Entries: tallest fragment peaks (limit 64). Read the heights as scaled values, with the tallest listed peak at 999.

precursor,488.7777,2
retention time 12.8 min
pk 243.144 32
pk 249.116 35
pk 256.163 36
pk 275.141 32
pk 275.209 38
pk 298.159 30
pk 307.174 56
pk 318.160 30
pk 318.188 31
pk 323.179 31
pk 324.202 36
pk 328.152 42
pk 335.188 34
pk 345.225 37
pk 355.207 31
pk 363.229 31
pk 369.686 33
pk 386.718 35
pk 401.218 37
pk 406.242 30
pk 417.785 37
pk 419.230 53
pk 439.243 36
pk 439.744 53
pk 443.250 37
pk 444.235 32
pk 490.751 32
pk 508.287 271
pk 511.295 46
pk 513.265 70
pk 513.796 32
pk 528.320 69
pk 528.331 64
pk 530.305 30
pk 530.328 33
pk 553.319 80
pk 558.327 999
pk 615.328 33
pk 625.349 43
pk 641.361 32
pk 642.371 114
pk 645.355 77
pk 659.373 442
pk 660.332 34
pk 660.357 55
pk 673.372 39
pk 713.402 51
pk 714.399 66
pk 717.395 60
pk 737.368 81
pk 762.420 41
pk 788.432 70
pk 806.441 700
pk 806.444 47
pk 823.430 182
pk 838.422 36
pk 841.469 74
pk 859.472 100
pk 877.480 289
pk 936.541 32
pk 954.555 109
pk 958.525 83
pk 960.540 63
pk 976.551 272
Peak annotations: y(2) (275.209) | y(5) (558.327) | y(6) (659.373) | y(7) (806.441) | y(8) (877.480) | y(8)++ (439.243) | b(4) (419.230) | y(6)-H2O (641.361) | y(7)-H2O (788.432) | y(8)-H2O (859.472) | b(4)-H2O (401.218) | precursor (976.551) | int(TPE) (328.152)
Interpretation: VAFTPEGKK, secure, 99%
Mods: none
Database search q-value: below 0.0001
Source protein: 2-oxoglutarate dehydrogenase E1 component (sucA, Q57AX5)
Protein positions: 237-245
Taxon: Brucella abortus
Observed mass: 975.541 Da
Residues the ladder does not order: P5-G7
Likely also present: NKVPALQANPQKR, charge 3, m/z 488.62; its peaks: b(2) (243.144) | y(4) (528.331) | y(5) (642.371) | y(7) (841.469) | y(8) (954.555)

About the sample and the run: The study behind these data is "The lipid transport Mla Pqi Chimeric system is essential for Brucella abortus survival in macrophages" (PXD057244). Source organism: Brucella abortus. Cleavage enzyme: trypsin. MS instrument: timsTOF Pro.